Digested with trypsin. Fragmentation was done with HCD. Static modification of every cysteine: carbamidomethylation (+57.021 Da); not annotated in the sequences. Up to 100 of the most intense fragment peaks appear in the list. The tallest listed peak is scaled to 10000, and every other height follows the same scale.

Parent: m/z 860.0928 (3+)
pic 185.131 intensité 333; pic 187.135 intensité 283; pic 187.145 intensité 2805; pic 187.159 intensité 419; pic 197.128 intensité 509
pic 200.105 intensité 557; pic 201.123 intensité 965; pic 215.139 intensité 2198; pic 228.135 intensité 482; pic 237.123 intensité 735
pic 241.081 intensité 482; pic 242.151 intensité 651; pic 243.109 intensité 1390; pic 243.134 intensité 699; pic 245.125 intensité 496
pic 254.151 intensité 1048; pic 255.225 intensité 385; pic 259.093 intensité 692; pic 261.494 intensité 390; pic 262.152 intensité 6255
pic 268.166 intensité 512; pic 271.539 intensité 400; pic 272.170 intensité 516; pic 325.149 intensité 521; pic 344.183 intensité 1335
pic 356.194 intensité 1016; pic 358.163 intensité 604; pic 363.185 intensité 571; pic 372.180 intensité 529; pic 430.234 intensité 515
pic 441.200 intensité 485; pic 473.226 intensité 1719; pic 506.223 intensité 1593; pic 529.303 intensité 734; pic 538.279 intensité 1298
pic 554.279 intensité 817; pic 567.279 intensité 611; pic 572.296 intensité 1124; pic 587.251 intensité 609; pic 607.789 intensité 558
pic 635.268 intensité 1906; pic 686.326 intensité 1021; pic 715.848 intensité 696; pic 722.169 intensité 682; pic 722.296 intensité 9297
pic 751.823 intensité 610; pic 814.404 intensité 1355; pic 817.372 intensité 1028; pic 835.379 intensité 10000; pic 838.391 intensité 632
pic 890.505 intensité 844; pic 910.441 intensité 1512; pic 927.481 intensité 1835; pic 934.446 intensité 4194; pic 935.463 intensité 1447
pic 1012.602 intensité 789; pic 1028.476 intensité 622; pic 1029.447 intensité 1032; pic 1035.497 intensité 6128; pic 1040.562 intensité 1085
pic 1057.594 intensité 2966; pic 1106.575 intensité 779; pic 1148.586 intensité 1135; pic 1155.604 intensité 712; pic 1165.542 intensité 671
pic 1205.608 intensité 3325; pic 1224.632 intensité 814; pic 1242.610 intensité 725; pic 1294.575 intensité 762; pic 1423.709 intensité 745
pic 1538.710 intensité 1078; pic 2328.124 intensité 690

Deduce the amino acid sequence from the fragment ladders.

The precursor sits at m/z 860.0928 with charge 3+, so the neutral mass is 2577.257 Da.

y series from the C-terminal end, starting value H2O + H+ (19.018):
y2 262.152: +243.134 = a mass that would fit D + K, or R + S
y4 506.223: +244.071 = a mass that would fit D + E, or M(+15.99) + P
y5 635.268: +129.045 = E
y6 722.296: +87.028 = S
y7 835.379: +113.083 = L/I
y8 934.446: +99.067 = V
y9 1035.497: +101.051 = T
y10 1148.586: +113.089 = L/I
y11 1205.608: +57.022 = G
y? 1538.710: +333.102 = a mass that would fit M(+15.99) + W
Final y -> MH+: 1039.55 = a stretch that the mass alone does not identify

We read the b series from the N-terminus, starting from a proton (1.007):
b2 215.139: +214.132 = a mass that would fit L/I + T
b3 344.183: +129.044 = E
b4 473.226: +129.043 = E
b5 572.296: +99.070 = V
b6 686.326: +114.030 = N
b7 814.404: +128.078 = Q
b8 927.481: +113.077 = L/I
b9 1040.562: +113.081 = L/I
b10 1155.604: +115.042 = D

Between the cleavages of b 1155.604 and y 1205.608, by the precursor mass: 218.06 = a mass that would fit A + M(+15.99), or M + S

Putting the steps together: <214.132>EEVNQLLD<218.06>GLTVLSE<244.071><243.134>. This is not a full sequence. Each L may be isoleucine.

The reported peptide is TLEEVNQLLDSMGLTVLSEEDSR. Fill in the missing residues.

- TL: calculated 214.132, observed 214.132
- SM: calculated 218.073, observed 218.06
- ED: calculated 244.070, observed 244.071
- SR: calculated 243.133, observed 243.134
The peptide's calculated mass is 2577.248 Da.

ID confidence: almost certain, 99%
Ions assigned: 187.15 a2, 197.13 b2-H2O, 201.12 internal TV, 215.14 b2, 241.08 internal EE-H2O, 242.15 internal QL, 243.11 internal NQ, 243.13 internal LE, 245.13 y2-NH3, 259.09 internal EE, 262.15 y2, 344.18 b3, 356.19 internal NQL, 358.16 internal EEV, 372.18 internal LEE, 473.23 b4, 506.22 y4, 554.28 b5-H2O, 572.30 b5, 635.27 y5, 686.33 b6, 722.30 y6, 814.40 b7, 817.37 y7-H2O, 835.38 y7, 910.44 b8-NH3, 927.48 b8, 934.45 y8, 1035.50 y9, 1040.56 b9, 1148.59 y10, 1155.60 b10, 1205.61 y11, 1224.63 b11-H2O, 1242.61 b11, 1538.71 y14